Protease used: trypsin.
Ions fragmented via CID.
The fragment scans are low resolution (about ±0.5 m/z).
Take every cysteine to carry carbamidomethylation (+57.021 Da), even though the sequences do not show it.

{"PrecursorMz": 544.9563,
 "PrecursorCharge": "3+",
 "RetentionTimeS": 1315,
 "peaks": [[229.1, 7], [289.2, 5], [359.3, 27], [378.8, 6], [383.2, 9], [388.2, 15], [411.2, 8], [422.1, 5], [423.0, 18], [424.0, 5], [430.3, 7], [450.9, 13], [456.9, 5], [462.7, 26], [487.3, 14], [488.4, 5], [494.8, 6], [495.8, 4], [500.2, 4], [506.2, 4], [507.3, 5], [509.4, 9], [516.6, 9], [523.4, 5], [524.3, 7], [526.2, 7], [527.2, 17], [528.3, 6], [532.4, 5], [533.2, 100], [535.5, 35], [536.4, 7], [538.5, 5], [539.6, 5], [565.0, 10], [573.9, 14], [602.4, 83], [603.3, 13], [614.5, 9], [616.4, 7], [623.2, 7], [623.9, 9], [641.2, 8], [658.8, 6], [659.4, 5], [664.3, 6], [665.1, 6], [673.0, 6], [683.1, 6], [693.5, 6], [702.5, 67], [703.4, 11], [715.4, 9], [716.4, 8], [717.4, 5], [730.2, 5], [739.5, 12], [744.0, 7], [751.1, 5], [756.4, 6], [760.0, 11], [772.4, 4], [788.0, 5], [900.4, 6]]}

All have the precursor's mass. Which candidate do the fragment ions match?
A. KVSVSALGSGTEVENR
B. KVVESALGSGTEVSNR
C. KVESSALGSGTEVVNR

Choose C, KVESSALGSGTEVVNR.

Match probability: 0.99
Ion assignments:
- 289.2: y2
- 359.3: y6^2+
- 388.2: y3
- 430.3: b9^2+
- 487.3: y4
- 488.4: y4 iso1
- 509.4: b11^2+
- 516.6: y10^2+
- 565.0: b12-18^2+
- 573.9: b12^2+
- 602.4: b6
- 603.3: b6 iso1
- 614.5: b13-18^2+
- 616.4: y5
- 673.0: b14^2+
- 715.4: b7
- 756.4: y7-18
- 772.4: b8